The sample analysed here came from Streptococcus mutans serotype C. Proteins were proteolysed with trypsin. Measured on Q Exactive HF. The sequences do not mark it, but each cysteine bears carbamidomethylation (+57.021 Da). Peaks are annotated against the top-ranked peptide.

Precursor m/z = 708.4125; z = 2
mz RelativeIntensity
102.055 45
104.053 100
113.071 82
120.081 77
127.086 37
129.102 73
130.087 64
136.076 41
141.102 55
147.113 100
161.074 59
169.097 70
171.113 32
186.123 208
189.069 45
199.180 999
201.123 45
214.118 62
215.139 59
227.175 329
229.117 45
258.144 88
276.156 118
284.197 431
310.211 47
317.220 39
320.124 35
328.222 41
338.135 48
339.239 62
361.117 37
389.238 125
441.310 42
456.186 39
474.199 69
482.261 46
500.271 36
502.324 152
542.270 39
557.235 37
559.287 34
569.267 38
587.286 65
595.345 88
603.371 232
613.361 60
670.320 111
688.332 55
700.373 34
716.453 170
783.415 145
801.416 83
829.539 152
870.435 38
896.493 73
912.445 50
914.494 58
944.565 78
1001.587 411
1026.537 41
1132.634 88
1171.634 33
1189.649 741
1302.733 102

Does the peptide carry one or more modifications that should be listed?
No, there is none to report.

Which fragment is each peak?
147.113 y1
276.156 y2
389.238 y3
502.324 y4
603.371 y5
716.453 y6
829.539 y7
944.565 y8
1001.587 y9
1132.634 y10
1189.649 y11
1302.733 y12
227.175 b2
284.197 b3
587.286 b6
700.373 b7
914.494 b9
129.102 y1-H2O
130.087 y1-NH3
258.144 y2-H2O
1171.634 y11-H2O
896.493 b9-H2O
199.180 a2
559.287 a6
161.074 int GM-CO
171.113 int LG
189.069 int GM
201.123 int DL-CO
215.139 int LT
229.117 int DL
310.211 int LLT-H2O
328.222 int LLT
361.117 int GMGD
441.310 int LLTL
102.055 Imm-E
104.053 Imm-M

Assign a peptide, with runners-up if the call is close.
ILGMGDLLTLIEK (very high, 99%)